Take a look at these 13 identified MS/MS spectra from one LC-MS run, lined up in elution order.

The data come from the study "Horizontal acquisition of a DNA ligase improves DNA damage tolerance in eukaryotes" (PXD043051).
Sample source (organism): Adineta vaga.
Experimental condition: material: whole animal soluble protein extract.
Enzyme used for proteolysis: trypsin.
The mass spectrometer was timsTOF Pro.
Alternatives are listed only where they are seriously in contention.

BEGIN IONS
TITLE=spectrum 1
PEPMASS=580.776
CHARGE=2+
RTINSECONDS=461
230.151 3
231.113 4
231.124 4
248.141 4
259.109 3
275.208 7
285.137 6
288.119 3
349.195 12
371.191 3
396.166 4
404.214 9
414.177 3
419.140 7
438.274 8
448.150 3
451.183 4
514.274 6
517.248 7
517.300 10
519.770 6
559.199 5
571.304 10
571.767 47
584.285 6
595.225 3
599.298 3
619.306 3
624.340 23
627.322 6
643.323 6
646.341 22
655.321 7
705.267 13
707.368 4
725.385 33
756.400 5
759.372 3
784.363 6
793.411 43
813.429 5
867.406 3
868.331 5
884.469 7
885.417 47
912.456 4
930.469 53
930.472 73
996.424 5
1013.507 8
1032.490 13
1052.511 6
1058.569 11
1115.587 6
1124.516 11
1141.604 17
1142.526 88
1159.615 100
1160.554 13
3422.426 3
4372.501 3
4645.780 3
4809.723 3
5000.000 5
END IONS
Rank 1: QFC(cam)TGEYKK
Posterior probability: 0.99
Theoretical neutral mass: 1159.5332 Da
Share of listed intensity explained: 29%
Measured neutral mass: 1159.537 Da
Residues whose order the peaks leave open: G5-E6
Annotated peaks: {"y2": 275.208, "y3": 438.274, "y5": 624.340, "y6": 725.385, "y7": 885.417, "y8": 1032.490, "y6-H2O": 707.368, "y7-H2O": 867.406, "b2-NH3": 259.109, "b3-NH3": 419.140, "b6-H2O": 705.267, "b7-H2O": 868.331, "b8-H2O": 996.424, "a2": 248.141, "precursor-H2O++": 571.767, "precursor": 1160.554, "TGE internal": 288.119, "C(cam)TGE internal": 448.150, "TGEY internal": 451.183}

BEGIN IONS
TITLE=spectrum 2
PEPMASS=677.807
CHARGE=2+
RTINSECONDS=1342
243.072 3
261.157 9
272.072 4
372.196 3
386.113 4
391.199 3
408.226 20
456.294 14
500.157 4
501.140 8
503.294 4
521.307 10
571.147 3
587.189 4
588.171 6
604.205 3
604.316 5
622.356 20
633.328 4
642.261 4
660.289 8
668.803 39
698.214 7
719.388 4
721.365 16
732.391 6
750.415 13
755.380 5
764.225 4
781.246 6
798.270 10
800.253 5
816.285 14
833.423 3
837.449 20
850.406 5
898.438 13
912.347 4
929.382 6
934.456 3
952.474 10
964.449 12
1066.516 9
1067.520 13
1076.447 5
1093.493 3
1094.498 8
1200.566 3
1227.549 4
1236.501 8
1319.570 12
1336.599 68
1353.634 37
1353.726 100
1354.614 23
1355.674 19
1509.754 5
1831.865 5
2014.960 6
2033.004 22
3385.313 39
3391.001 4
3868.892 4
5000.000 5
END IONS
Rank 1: QC(cam)NDSQTLFNK
Posterior probability: 0.99
Theoretical neutral mass: 1353.5983 Da
Share of listed intensity explained: 31%
Measured neutral mass: 1353.599 Da
Residues whose order the peaks leave open: Q1-C2, N10-K11
Annotated peaks: {"y2": 261.157, "y3": 408.226, "y4": 521.307, "y5": 622.356, "y6": 750.415, "y7": 837.449, "y8": 952.474, "y9": 1066.516, "y3-NH3": 391.199, "y8-H2O": 934.456, "b2-NH3": 272.072, "b3-NH3": 386.113, "b4-H2O": 500.157, "b4-NH3": 501.140, "b5-H2O": 587.189, "b5-NH3": 588.171, "b7-H2O": 816.285, "b8-H2O": 929.382, "b9-H2O": 1076.447, "precursor-H2O++": 668.803, "precursor": 1354.614}

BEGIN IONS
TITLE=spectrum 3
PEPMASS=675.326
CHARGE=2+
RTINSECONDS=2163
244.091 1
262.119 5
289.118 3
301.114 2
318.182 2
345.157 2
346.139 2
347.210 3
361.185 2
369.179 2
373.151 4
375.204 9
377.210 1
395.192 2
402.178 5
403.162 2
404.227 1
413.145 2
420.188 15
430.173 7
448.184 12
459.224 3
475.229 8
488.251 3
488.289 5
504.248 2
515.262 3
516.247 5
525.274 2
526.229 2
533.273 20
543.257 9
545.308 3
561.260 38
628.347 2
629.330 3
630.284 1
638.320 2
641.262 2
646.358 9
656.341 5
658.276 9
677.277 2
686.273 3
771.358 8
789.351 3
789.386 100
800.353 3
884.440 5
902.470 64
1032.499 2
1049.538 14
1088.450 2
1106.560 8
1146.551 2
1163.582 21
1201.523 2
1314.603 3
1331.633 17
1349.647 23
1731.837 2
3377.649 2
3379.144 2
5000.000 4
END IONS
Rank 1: GEGGFLINSNGER
Posterior probability: 0.99
Theoretical neutral mass: 1348.6371 Da
Share of listed intensity explained: 76%
Measured neutral mass: 1348.637 Da
Residues whose order the peaks leave open: G1-E2, I7-S9, G11-R13
Annotated peaks: {"y3": 361.185, "y4": 475.229, "y7": 789.386, "y7++": 395.192, "y8": 902.470, "y9": 1049.538, "y9++": 525.274, "y10": 1106.560, "y11": 1163.582, "b3": 244.091, "b4": 301.114, "b5": 448.184, "b6": 561.260, "y9-NH3": 1032.499, "y11-NH3": 1146.551, "b5-H2O": 430.173, "b6-H2O": 543.257, "b7-H2O": 656.341, "b8-NH3": 771.358, "a5": 420.188, "a6": 533.273, "precursor": 1349.647, "GGF internal": 262.119, "GFL internal": 318.182, "GGFL internal": 375.204, "FLIN internal": 488.289}

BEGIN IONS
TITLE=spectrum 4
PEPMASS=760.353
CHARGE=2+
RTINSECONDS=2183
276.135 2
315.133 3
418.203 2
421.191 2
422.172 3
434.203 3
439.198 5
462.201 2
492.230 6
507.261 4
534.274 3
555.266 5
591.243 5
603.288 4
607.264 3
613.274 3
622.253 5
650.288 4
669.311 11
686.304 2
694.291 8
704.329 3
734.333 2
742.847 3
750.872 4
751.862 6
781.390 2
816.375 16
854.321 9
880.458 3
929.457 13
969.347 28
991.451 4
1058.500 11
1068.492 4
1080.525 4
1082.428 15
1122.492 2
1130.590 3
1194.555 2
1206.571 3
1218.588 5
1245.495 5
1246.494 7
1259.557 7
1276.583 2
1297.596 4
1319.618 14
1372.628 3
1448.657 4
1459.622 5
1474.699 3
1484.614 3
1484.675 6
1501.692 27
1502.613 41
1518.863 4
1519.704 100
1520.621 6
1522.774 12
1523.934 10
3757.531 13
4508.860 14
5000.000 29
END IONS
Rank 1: AENFELFNHNER
Posterior probability: 0.99
Theoretical neutral mass: 1518.6852 Da
Share of listed intensity explained: 36%
Measured neutral mass: 1518.691 Da
Residues whose order the peaks leave open: N10-R12
Annotated peaks: {"y3": 418.203, "y4": 555.266, "y5": 669.311, "y6": 816.375, "y7": 929.457, "y8": 1058.500, "y9++": 603.288, "y10": 1319.618, "y11": 1448.657, "b3": 315.133, "b4": 462.201, "b5": 591.243, "b6": 704.329, "a4": 434.203, "precursor": 1519.704}

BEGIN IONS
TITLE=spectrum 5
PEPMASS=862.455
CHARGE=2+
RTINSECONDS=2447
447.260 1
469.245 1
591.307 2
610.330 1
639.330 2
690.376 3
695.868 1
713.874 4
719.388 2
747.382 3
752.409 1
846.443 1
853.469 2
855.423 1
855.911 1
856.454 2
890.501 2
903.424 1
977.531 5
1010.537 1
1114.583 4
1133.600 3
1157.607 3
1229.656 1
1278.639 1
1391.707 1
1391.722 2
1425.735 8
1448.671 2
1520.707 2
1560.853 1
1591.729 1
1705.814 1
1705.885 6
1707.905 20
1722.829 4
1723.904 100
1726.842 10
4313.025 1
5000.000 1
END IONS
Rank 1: YGLIYHSSLVGQTSAK
Posterior probability: 0.90
Theoretical neutral mass: 1722.8941 Da
Share of listed intensity explained: 63%
Measured neutral mass: 1722.895 Da
Residues whose order the peaks leave open: S8-L9, G11-K16
Annotated peaks: {"y6": 591.307, "y7": 690.376, "y9": 890.501, "y10": 977.531, "y11": 1114.583, "y12++": 639.330, "y13++": 695.868, "y14++": 752.409, "y15": 1560.853, "b4": 447.260, "b5": 610.330, "b6": 747.382, "b10": 1133.600, "b8-H2O": 903.424, "a6": 719.388, "precursor": 1723.904}

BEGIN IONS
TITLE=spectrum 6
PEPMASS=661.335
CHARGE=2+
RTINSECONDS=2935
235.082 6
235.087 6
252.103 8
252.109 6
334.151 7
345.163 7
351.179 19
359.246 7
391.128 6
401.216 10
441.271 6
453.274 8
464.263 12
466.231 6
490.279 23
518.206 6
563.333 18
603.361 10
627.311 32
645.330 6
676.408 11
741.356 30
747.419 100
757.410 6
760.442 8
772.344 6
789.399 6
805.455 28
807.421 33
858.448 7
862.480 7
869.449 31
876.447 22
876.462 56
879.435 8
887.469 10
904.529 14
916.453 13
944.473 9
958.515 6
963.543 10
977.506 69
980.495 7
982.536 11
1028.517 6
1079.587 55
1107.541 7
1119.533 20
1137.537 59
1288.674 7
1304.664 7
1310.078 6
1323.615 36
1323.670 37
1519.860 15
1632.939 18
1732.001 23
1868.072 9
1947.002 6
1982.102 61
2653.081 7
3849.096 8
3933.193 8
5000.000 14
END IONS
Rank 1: AIC(cam)TESGLMALR
Posterior probability: 0.99
Theoretical neutral mass: 1320.6530 Da
Share of listed intensity explained: 32%
Measured neutral mass: 1320.655 Da
Residues whose order the peaks leave open: A1-I2, S6-G7, M9-R12
Annotated peaks: {"y4": 490.279, "y5": 603.361, "y7": 747.419, "y8": 876.462, "y9": 977.506, "y10": 1137.537, "b3": 345.163, "y8-H2O": 858.448, "y10-H2O": 1119.533, "C(cam)TE internal": 391.128}

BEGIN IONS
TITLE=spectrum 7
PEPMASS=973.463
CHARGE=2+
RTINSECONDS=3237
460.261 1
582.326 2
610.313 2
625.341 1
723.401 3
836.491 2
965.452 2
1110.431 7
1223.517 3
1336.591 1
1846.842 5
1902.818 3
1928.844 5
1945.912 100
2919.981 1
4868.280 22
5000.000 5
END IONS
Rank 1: VPGENLLIC(cam)C(cam)SNEGEVR
Posterior probability: 0.90
Theoretical neutral mass: 1944.9033 Da
Share of listed intensity explained: 77%
Measured neutral mass: 1944.911 Da
Residues whose order the peaks leave open: P2-L6, C9-E13, G14-R17
Annotated peaks: {"y4": 460.261, "y9": 1110.431, "y10": 1223.517, "y11": 1336.591, "y16": 1846.842, "b6": 610.313, "b7": 723.401, "b8": 836.491, "a6": 582.326, "precursor": 1945.912}

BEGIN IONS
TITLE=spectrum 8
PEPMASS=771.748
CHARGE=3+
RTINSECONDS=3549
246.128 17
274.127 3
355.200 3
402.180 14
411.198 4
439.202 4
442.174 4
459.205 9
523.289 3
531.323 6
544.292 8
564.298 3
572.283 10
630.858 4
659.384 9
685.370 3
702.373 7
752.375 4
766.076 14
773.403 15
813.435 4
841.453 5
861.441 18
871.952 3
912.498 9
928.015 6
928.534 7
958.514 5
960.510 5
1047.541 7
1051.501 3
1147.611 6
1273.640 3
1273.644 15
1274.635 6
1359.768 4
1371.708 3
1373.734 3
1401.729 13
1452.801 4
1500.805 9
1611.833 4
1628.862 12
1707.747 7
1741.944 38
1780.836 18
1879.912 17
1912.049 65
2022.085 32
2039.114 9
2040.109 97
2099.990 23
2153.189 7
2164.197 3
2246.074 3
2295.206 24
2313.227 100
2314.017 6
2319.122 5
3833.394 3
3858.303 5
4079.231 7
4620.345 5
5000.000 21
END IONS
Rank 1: C(cam)IQGILQVKPESVSDQGSLVR
Posterior probability: 0.99
Theoretical neutral mass: 2312.2158 Da
Share of listed intensity explained: 67%
Measured neutral mass: 2312.222 Da
Residues whose order the peaks leave open: P10-E11, S14-D15, G17-R21
Annotated peaks: {"y5": 531.323, "y6": 659.384, "y8": 861.441, "y9": 960.510, "y10": 1047.541, "y12": 1273.640, "y13": 1401.729, "y14": 1500.805, "y15": 1628.862, "y16": 1741.944, "y17++": 928.015, "y18": 1912.049, "y19": 2040.109, "y20": 2153.189, "b3": 402.180, "b4": 459.205, "b5": 572.283, "b6": 685.370, "b7": 813.435, "b8": 912.498, "b13": 1452.801, "y15-NH3": 1611.833, "y19-H2O": 2022.085, "b4-NH3": 442.174, "a2": 246.128, "a5": 544.292, "precursor-NH3+++": 766.076, "precursor": 2313.227, "KPE internal": 355.200}

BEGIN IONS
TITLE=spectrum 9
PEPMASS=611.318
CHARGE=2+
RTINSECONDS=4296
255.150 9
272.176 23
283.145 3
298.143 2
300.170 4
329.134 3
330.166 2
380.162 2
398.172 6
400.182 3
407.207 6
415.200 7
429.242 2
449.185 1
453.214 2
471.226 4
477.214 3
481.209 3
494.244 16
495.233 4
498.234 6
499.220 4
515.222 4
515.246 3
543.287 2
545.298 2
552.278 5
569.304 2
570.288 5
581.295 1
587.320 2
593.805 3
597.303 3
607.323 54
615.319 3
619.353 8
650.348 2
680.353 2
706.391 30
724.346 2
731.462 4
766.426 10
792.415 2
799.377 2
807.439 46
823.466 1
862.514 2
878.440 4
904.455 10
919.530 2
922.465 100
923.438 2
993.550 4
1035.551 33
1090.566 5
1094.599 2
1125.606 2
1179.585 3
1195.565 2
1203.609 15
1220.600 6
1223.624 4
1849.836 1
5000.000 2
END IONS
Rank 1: WLDTVLSTMR
Posterior probability: 0.99
Theoretical neutral mass: 1220.6223 Da
Share of listed intensity explained: 68%
Measured neutral mass: 1220.621 Da
Residues whose order the peaks leave open: T8-R10
Annotated peaks: {"y3": 407.207, "y4": 494.244, "y5": 607.323, "y6": 706.391, "y7": 807.439, "y8": 922.465, "y9": 1035.551, "b2": 300.170, "b3": 415.200, "b5": 615.319, "y4-NH3": 477.214, "y8-H2O": 904.455, "b4-H2O": 498.234, "b5-H2O": 597.303, "a2": 272.176, "a5": 587.320, "LDT internal": 330.166}

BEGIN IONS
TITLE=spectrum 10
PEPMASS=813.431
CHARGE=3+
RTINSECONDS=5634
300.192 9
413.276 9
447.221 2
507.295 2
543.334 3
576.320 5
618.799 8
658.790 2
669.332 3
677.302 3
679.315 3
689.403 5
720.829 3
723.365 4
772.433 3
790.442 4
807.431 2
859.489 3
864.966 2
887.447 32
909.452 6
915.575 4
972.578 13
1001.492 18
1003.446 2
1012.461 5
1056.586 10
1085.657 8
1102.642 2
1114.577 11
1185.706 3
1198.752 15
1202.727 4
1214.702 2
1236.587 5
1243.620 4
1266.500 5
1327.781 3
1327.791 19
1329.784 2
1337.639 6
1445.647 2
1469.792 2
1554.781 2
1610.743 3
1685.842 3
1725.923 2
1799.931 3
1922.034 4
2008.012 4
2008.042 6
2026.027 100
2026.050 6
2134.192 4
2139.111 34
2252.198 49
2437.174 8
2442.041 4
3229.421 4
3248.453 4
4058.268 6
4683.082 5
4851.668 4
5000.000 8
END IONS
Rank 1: SVLLPELHILSPTEWESVFNK
Posterior probability: 0.90
Theoretical neutral mass: 2437.2893 Da
Share of listed intensity explained: 46%
Measured neutral mass: 2437.271 Da
Residues whose order the peaks leave open: S1-V2, P5-E6, L7-S11, P12-E14, E16-S17, V18-K21
Annotated peaks: {"y4": 507.295, "y6": 723.365, "y7": 909.452, "y10": 1236.587, "y10++": 618.799, "y15": 1799.931, "y17": 2026.027, "y18": 2139.111, "y19": 2252.198, "b3": 300.192, "b4": 413.276, "y5-H2O": 576.320, "y17-H2O": 2008.012, "precursor-H2O+++": 807.431}

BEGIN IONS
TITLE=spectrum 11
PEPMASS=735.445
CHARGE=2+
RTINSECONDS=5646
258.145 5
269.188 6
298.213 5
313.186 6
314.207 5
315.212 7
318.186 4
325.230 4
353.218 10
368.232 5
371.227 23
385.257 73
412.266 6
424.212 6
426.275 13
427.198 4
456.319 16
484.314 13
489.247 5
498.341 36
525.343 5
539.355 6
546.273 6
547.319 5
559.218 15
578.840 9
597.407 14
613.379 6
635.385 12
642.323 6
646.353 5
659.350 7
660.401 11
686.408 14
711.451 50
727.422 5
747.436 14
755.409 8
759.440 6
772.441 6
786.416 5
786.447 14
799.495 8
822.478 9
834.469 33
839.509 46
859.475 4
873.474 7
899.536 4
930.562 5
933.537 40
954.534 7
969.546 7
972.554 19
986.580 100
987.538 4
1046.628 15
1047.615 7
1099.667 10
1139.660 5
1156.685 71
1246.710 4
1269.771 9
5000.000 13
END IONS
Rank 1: SIIGLFQNVIPLR
Posterior probability: 0.99
Theoretical neutral mass: 1468.8766 Da
Share of listed intensity explained: 63%
Measured neutral mass: 1468.875 Da
Residues whose order the peaks leave open: S1-I2, P11-R13
Annotated peaks: {"y3": 385.257, "y4": 498.341, "y5": 597.407, "y6": 711.451, "y7": 839.509, "y8": 986.580, "y9": 1099.667, "y10": 1156.685, "y10++": 578.840, "y11": 1269.771, "y11++": 635.385, "b3": 314.207, "b4": 371.227, "b5": 484.314, "b7": 759.440, "b8": 873.474, "b9": 972.554, "y3-NH3": 368.232, "y7-NH3": 822.478, "y8-NH3": 969.546, "y10-NH3": 1139.660, "b4-H2O": 353.218, "b6-H2O": 613.379, "b9-H2O": 954.534, "a5": 456.319, "FQNV internal": 489.247}

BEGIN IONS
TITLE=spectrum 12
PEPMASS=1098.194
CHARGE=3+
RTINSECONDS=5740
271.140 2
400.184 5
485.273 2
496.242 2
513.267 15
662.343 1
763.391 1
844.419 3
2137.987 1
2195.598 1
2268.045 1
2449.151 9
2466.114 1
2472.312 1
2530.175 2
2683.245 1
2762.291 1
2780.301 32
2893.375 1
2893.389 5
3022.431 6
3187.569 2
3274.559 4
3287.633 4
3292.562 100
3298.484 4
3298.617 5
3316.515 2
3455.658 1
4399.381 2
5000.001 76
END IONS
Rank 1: NGVELPSFPASVDTMHDIEVEYVTFPGWR
Posterior probability: 0.90
Theoretical neutral mass: 3291.5547 Da
Share of listed intensity explained: 64%
Measured neutral mass: 3291.560 Da
Residues whose order the peaks leave open: N1-V3, S7-F8, P9-E21, Y22-V23, F25-R29
Annotated peaks: {"y5": 662.343, "y6": 763.391, "y21": 2449.151, "y23": 2683.245, "y24": 2780.301, "y25": 2893.389, "y26": 3022.431, "b3": 271.140, "b4": 400.184, "b5": 513.267, "b8": 844.419, "b21": 2268.045, "b23": 2530.175, "y24-H2O": 2762.291, "b5-NH3": 496.242, "a5": 485.273, "precursor": 3292.562}

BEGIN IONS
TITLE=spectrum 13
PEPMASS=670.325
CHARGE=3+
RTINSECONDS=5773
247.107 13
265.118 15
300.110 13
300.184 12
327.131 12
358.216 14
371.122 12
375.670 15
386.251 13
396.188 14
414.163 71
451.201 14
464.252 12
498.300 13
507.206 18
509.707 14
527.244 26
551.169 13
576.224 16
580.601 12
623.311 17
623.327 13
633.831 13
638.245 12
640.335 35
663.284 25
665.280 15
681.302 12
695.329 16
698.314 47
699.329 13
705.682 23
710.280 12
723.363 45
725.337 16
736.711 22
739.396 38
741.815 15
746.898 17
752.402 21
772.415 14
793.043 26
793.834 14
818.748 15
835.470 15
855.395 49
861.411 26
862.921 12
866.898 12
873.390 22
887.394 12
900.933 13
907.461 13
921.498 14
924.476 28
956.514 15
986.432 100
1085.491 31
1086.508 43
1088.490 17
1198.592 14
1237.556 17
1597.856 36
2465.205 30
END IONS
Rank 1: NGIPDSNIIVMMYDDLAK
Posterior probability: 0.90
Theoretical neutral mass: 2007.9645 Da
Share of listed intensity explained: 31%
Measured neutral mass: 2007.953 Da
Residues whose order the peaks leave open: N1-I3, P4-N7, M12-K18
Annotated peaks: {"y7": 855.395, "y8": 986.432, "y9": 1085.491, "y10": 1198.592, "y15++": 862.921, "b7": 698.314, "b9": 924.476, "b9-NH3": 907.461, "PDSN internal": 414.163, "PDSNI internal": 527.244, "PDSNII internal": 640.335}